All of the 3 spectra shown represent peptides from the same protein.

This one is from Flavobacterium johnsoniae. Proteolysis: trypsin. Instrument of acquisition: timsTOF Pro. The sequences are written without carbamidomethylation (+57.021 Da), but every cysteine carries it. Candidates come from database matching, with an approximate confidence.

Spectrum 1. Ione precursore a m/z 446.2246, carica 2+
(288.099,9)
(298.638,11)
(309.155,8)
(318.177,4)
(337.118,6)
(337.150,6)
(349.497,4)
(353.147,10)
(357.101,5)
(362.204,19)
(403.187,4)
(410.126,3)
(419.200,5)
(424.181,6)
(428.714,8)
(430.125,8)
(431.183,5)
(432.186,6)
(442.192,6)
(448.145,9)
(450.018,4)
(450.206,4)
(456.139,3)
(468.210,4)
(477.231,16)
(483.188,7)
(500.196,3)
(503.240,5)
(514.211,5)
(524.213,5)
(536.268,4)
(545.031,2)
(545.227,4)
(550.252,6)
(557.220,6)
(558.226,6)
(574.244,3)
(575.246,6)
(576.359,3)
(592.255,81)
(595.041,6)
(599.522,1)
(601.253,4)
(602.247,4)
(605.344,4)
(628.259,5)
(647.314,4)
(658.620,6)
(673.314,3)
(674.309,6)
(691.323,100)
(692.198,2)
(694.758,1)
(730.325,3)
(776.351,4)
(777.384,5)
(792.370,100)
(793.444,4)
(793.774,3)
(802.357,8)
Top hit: VTVDDTNK [very strong]
Annotated peaks:
(288.099,9) [?]
(298.638,11) [?]
(309.155,8) [?]
(318.177,4) [?]
(337.118,6) [?]
(337.150,6) [?]
(349.497,4) [?]
(353.147,10) [?]
(357.101,5) [?]
(362.204,19) [y(3)]
(403.187,4) [?]
(410.126,3) [?]
(419.200,5) [?]
(424.181,6) [?]
(428.714,8) [?]
(430.125,8) [?]
(431.183,5) [?]
(432.186,6) [?]
(442.192,6) [?]
(448.145,9) [?]
(450.018,4) [?]
(450.206,4) [?]
(456.139,3) [?]
(468.210,4) [?]
(477.231,16) [y(4)]
(483.188,7) [?]
(500.196,3) [?]
(503.240,5) [?]
(514.211,5) [?]
(524.213,5) [?]
(536.268,4) [?]
(545.031,2) [?]
(545.227,4) [?]
(550.252,6) [?]
(557.220,6) [?]
(558.226,6) [?]
(574.244,3) [y(5)-H2O]
(575.246,6) [?]
(576.359,3) [?]
(592.255,81) [y(5)]
(595.041,6) [?]
(599.522,1) [?]
(601.253,4) [?]
(602.247,4) [?]
(605.344,4) [?]
(628.259,5) [?]
(647.314,4) [?]
(658.620,6) [?]
(673.314,3) [y(6)-H2O]
(674.309,6) [?]
(691.323,100) [y(6)]
(692.198,2) [?]
(694.758,1) [?]
(730.325,3) [?]
(776.351,4) [?]
(777.384,5) [?]
(792.370,100) [y(7)]
(793.444,4) [?]
(793.774,3) [?]
(802.357,8) [?]

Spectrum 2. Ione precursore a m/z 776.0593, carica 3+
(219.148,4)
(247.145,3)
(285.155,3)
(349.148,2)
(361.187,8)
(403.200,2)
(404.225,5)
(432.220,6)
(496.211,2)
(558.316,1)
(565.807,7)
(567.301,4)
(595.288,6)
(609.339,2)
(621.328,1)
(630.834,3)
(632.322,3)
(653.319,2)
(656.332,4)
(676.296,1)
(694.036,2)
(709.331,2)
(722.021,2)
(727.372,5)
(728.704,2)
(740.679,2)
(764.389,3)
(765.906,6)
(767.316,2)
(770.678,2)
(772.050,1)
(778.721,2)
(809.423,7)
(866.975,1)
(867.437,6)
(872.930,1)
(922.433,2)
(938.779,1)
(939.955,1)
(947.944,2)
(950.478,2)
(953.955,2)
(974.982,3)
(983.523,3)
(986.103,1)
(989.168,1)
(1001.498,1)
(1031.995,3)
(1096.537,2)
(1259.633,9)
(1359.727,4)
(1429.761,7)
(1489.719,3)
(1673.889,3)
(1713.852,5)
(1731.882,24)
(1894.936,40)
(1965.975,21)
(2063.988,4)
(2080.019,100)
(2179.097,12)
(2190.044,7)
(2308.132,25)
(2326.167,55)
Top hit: FVNAYNSTAVEHRVESLFSR [very strong]
Annotated peaks:
(219.148,4) [a(2)]
(247.145,3) [b(2)]
(285.155,3) [VNA internal]
(349.148,2) [NAY internal]
(361.187,8) [b(3)]
(403.200,2) [?]
(404.225,5) [?]
(432.220,6) [b(4)]
(496.211,2) [?]
(558.316,1) [?]
(565.807,7) [y(9)++]
(567.301,4) [?]
(595.288,6) [b(5)]
(609.339,2) [y(5)]
(621.328,1) [y(10)-H2O++]
(630.834,3) [?]
(632.322,3) [?]
(653.319,2) [?]
(656.332,4) [?]
(676.296,1) [?]
(694.036,2) [?]
(709.331,2) [b(6)]
(722.021,2) [?]
(727.372,5) [?]
(728.704,2) [?]
(740.679,2) [?]
(764.389,3) [?]
(765.906,6) [y(13)++]
(767.316,2) [?]
(770.678,2) [?]
(772.050,1) [?]
(778.721,2) [?]
(809.423,7) [y(14)++]
(866.975,1) [?]
(867.437,6) [?]
(872.930,1) [?]
(922.433,2) [?]
(938.779,1) [?]
(939.955,1) [?]
(947.944,2) [?]
(950.478,2) [b(17)-H2O++]
(953.955,2) [?]
(974.982,3) [y(17)-NH3++]
(983.523,3) [?]
(986.103,1) [?]
(989.168,1) [?]
(1001.498,1) [?]
(1031.995,3) [y(18)-NH3++]
(1096.537,2) [?]
(1259.633,9) [?]
(1359.727,4) [?]
(1429.761,7) [y(12)]
(1489.719,3) [b(13)]
(1673.889,3) [?]
(1713.852,5) [y(15)-H2O]
(1731.882,24) [y(15)]
(1894.936,40) [y(16)]
(1965.975,21) [y(17)]
(2063.988,4) [?]
(2080.019,100) [y(18)]
(2179.097,12) [y(19)]
(2190.044,7) [?]
(2308.132,25) [?]
(2326.167,55) [precursor]

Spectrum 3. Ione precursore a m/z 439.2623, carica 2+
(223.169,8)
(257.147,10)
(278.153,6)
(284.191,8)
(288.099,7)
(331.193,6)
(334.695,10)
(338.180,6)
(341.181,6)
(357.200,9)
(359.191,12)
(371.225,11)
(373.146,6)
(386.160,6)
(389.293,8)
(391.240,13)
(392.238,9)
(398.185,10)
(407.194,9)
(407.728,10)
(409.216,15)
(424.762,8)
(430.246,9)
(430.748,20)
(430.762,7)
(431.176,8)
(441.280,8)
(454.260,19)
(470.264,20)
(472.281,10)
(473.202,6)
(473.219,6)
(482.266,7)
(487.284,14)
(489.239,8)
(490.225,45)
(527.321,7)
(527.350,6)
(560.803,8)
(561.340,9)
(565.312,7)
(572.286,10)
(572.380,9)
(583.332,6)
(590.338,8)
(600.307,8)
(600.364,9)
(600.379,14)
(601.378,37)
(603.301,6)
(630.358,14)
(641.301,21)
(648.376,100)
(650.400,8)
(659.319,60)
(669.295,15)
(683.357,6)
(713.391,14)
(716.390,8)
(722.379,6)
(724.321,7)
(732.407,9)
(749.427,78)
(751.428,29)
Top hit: KTSGILMK [strong]
Annotated peaks:
(223.169,8) [?]
(257.147,10) [?]
(278.153,6) [y(2)]
(284.191,8) [?]
(288.099,7) [?]
(331.193,6) [?]
(334.695,10) [?]
(338.180,6) [?]
(341.181,6) [?]
(357.200,9) [b(7)-H2O++]
(359.191,12) [TSGI internal]
(371.225,11) [SGIL internal]
(373.146,6) [?]
(386.160,6) [?]
(389.293,8) [?]
(391.240,13) [y(3)]
(392.238,9) [?]
(398.185,10) [?]
(407.194,9) [?]
(407.728,10) [?]
(409.216,15) [?]
(424.762,8) [?]
(430.246,9) [?]
(430.748,20) [precursor-NH3++]
(430.762,7) [?]
(431.176,8) [?]
(441.280,8) [?]
(454.260,19) [?]
(470.264,20) [b(5)-NH3]
(472.281,10) [?]
(473.202,6) [?]
(473.219,6) [?]
(482.266,7) [?]
(487.284,14) [b(5)]
(489.239,8) [?]
(490.225,45) [?]
(527.321,7) [?]
(527.350,6) [?]
(560.803,8) [?]
(561.340,9) [y(5)]
(565.312,7) [?]
(572.286,10) [?]
(572.380,9) [a(6)]
(583.332,6) [?]
(590.338,8) [?]
(600.307,8) [?]
(600.364,9) [b(6)]
(600.379,14) [?]
(601.378,37) [?]
(603.301,6) [?]
(630.358,14) [y(6)-H2O]
(641.301,21) [?]
(648.376,100) [y(6)]
(650.400,8) [?]
(659.319,60) [?]
(669.295,15) [?]
(683.357,6) [?]
(713.391,14) [b(7)-H2O]
(716.390,8) [?]
(722.379,6) [?]
(724.321,7) [?]
(732.407,9) [y(7)-NH3]
(749.427,78) [y(7)]
(751.428,29) [?]

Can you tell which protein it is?
TonB-linked outer membrane protein, SusC/RagA family (SAMN05444388_101374, A0A1M5GE35).

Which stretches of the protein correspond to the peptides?
FVNAYNSTAVEHRVESLFSR (576-595), KTSGILMK (730-737), VTVDDTNK (947-954).

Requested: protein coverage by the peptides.
Residues covered: 36; residues in the protein: 1049; coverage: 3%.